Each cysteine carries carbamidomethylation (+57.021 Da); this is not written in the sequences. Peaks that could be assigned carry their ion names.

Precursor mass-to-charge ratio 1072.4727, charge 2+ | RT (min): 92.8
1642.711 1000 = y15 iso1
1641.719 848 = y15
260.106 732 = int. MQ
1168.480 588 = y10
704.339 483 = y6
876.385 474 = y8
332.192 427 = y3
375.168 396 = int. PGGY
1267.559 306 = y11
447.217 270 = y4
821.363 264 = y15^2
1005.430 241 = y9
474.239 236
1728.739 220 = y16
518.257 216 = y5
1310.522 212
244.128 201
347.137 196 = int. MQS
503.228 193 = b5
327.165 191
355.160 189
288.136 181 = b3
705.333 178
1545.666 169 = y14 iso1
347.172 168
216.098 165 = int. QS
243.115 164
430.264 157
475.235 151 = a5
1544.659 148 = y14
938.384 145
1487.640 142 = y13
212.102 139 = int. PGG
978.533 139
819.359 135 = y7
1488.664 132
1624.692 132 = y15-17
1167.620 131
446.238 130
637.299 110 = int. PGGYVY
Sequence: GVMQSPGGYVYEGDWADGQK
Estimated confidence: very high
Modifications: none; Formula: C94H134N24O32S; Precursor error: -0.4 ppm; Explained intensity: 78%; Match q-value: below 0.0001; Protein: MORN repeat protein (SPO0425, Q5LWB7); Protein positions: 143-162; Species: Ruegeria pomeroyi

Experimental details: Organisms in this study: Alteromonas macleodii and Ruegeria pomeroyi DSS-3. Two copiotrophic marine bacteria, Ruegeria pomeroyi DSS-3 and Alteromonas macleodii MIT1002, were grown in batch culture on glucose, acetate, or both at equal carbon equivalents. Growth, uptake, respiration and gene and protein expression were followed through the growth cycle to understand determinants of bacterial growth and carbon use efficiency. Proteomes of biological triplicates were measured by label-free LC-MS/MS. Sample conditions: strain: DSS-3; material: cells; medium: acetate. The proteins underwent trypsin digestion. The spectra were recorded on Orbitrap Fusion.